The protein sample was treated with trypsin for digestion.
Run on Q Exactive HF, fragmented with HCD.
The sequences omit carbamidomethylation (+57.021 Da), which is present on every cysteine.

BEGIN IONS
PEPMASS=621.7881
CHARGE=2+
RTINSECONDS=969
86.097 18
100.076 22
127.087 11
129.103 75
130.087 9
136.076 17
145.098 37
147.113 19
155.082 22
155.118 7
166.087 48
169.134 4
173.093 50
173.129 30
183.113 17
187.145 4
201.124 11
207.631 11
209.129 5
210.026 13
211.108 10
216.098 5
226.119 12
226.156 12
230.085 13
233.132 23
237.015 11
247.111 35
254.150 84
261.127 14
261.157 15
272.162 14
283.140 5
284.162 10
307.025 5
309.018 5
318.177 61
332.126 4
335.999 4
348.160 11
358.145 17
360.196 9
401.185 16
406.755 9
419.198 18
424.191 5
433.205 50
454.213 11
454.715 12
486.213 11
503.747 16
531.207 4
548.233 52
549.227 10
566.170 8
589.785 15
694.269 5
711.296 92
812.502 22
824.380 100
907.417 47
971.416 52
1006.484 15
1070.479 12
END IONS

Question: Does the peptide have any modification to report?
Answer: Yes, the peptide is modified: oxidation on M4.

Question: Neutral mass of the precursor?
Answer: 1241.562 Da. Working: subtract the proton mass 1.00728 from the m/z, then multiply by 2.

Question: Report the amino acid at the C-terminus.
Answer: Lysine, K.

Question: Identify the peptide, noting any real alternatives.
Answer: ATVM[Oxidation]LYDDGNK
How sure: secure
Other possibilities: -

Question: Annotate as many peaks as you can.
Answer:
86.097: imm(L/I)
129.103: y1-H2O
130.087: y1-NH3
136.076: imm(Y)
145.098: a2
147.113: y1
155.082: b2-H2O
173.093: b2
173.129: int TV-CO
183.113: int TV-H2O
201.124: int TV
233.132: int M[Oxidation]L-CO
247.111: int VM[Oxidation]
254.150: b3-H2O
261.127: int M[Oxidation]L
261.157: y2
272.162: b3
318.177: y3
348.160: int TVM[Oxidation]
360.196: int VM[Oxidation]L
401.185: b4-H2O
419.198: b4
424.191: int M[Oxidation]LY
433.205: y4
454.213: y8-CH4SO^2
454.715: y8-CH4SO^2 M+1
486.213: y8^2
531.207: y5-NH3
548.233: y5
694.269: y6-NH3
711.296: y6
824.380: y7
907.417: y8-CH4SO
971.416: y8
1006.484: y9-CH4SO
1070.479: y9

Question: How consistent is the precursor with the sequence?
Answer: m/z (calc) = 621.7872; error = +1.5 ppm.

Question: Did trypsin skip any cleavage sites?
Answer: No missed cleavages.